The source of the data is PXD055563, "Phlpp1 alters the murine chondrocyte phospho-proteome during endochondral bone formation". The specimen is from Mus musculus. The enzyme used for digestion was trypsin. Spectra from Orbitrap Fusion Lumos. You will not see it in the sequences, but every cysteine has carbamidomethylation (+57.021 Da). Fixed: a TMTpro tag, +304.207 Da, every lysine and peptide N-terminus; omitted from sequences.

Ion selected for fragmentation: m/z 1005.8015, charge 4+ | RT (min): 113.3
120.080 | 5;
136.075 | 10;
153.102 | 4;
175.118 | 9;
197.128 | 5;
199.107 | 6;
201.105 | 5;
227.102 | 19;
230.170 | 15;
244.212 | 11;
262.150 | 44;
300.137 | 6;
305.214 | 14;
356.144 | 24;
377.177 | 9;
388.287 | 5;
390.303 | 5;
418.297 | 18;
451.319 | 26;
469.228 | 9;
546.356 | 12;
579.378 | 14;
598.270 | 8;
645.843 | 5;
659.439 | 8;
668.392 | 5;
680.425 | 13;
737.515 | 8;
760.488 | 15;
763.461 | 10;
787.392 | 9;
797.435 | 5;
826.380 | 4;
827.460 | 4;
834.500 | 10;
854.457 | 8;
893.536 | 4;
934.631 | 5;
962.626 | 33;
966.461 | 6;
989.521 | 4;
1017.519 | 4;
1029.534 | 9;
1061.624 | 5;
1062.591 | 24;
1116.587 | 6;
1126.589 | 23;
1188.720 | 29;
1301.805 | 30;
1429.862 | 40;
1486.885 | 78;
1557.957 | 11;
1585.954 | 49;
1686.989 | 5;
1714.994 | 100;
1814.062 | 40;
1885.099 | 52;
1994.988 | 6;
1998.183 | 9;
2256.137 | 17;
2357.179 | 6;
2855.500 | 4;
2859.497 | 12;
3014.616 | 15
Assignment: KGPAPELQGVEVALAPEELELDPMAM[Oxidation]TQK (secure, 98%)
Theoretical neutral mass: 4019.1781 Da | Mass error: -0.3 ppm | Cleavages seen: 17 of 28 | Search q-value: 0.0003 | Protein: Splicing factor 3B subunit 2 (Sf3b2, Q3UJB0) | Location: 798-826 | Organism: Mus musculus | Measured neutral mass: 4019.177 Da
What each peak is: int(PE-CO) 199.11, int(PE) 227.10, int(PMA) 300.14, tag ion 305.21, int(PEE) 356.14, y1 451.32, int(PEEL) 469.23, y2 579.38, int(PEELE) 598.27, y3 680.43, b1 737.52, y4-CH4SO 763.46, y4 827.46, y5-CH4SO 834.50, a4 934.63, b4 962.63, y6 1029.53, y7-CH4SO 1062.59, y7 1126.59, b6 1188.72, b7 1301.81, b8 1429.86, b9 1486.89, a10 1557.96, b10 1585.95, a11 1686.99, b11 1714.99, b12 1814.06, b13 1885.10, b14 1998.18